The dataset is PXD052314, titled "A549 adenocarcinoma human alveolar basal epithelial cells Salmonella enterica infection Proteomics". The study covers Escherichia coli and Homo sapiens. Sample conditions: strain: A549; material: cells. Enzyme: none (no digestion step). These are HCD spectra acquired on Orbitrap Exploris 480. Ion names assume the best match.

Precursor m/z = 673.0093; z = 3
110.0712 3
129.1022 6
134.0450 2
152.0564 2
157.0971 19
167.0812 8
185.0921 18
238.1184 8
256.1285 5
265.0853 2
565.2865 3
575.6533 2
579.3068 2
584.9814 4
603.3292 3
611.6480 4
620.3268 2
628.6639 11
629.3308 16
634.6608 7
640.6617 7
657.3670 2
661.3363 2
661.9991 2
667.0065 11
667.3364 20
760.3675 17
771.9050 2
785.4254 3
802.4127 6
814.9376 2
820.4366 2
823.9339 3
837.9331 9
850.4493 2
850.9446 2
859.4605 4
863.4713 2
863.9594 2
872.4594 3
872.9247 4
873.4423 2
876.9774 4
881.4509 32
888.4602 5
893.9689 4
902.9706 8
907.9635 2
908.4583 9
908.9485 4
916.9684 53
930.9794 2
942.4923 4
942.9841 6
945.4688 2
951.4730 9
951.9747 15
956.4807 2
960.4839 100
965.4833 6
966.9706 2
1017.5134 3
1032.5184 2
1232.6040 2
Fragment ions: y1 +D at 134.0450, y2 +M at 265.0853, y6 at 760.3675, y7 +K at 888.4602, y8 +E at 1017.5134, y10 +SQ at 1232.6040, y13++ +SRK at 802.4127, y14++ +A at 837.9331, y15++ +S at 881.4509, y16++ +A at 916.9684, y16+++ at 611.6480, y17++ +S at 960.4839, y17+++ at 640.6617, b2 +PS at 185.0921, b3 +A at 256.1285, b8 at 785.4254, b9 +S at 872.4594, b11++ +QE at 565.2865, b12++ +K at 629.3308, b15++ +PRE at 820.4366, b16++ +I at 876.9774, b17++ +M at 942.4923, y16-H2O++ at 907.9635, y16-NH3++ at 908.4583, y17-H2O++ at 951.4730, y17-NH3++ at 951.9747, b2-H2O at 167.0812, b3-H2O at 238.1184, b12-H2O++ at 620.3268, a2 at 157.0971, p-H2O+++ at 667.0065, p-NH3+++ at 667.3364
Best match: PSASASRKSQEKPREIMD (0.99)
Modifications: none
Molecular formula: C82H141N27O30S
Theoretical neutral mass: 2016.0058 Da
Bonds covered: 13 of 17
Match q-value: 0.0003
Precursor neutral mass: 2016.006 Da